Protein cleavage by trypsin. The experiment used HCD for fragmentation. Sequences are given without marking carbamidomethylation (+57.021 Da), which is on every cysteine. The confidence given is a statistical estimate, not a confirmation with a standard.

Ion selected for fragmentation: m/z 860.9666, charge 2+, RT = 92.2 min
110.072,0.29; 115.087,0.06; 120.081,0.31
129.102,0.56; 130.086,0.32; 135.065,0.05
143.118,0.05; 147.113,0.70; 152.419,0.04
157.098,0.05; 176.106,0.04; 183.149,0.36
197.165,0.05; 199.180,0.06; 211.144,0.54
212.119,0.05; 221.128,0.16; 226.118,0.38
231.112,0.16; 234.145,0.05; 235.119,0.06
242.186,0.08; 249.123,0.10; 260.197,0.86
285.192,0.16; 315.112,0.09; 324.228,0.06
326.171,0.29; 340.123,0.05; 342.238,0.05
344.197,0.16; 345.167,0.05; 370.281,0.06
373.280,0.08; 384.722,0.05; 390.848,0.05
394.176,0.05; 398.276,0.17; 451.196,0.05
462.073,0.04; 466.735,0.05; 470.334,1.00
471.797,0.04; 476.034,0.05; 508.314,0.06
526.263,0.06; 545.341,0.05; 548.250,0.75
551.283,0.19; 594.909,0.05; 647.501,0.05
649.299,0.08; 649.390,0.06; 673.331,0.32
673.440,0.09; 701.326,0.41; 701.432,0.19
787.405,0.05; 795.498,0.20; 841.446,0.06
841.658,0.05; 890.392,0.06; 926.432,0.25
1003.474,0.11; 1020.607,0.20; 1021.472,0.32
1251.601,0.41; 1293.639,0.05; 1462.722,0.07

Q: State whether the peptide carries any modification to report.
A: No, none to report.

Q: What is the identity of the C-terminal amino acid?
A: Lysine, symbol K.

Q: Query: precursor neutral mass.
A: 1719.919 Da. Working: subtract the proton mass 1.00728 from the m/z, then multiply by 2.

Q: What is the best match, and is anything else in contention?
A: FTISDHPQPIDPLLK
Assignment confidence: near certain

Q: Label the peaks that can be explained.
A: imm. H (110.072), imm. F (120.081), y1-18 (129.102), y1-17 (130.086), y1 (147.113), internal PI-28 (183.149), internal PI (211.144), a2 (221.128), internal PQ (226.118), b2-18 (231.112), internal HP (235.119), y2-18 (242.186), b2 (249.123), y2 (260.197), internal PLL (324.228), internal PID (326.171), internal SDH (340.123), b3-18 (344.197), y3 (373.280), y4 (470.334), internal PQPID (551.283), internal PIDPLL (649.390), a6 (673.331), b6 (701.326), y7 (795.498), b8 (926.432), y9 (1020.607), b11 (1251.601)

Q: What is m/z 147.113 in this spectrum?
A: The peak at m/z 147.113 is y1: the last residue (K), charge 1+.

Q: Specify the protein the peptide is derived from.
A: Cullin-associated NEDD8-dissociated protein 1 (Cand1, Q6ZQ38), residues 991 to 1005.

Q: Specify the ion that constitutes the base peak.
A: The peak at m/z 470.334 is assigned to y4, which represents the last 4 residues (PLLK), charge 1+.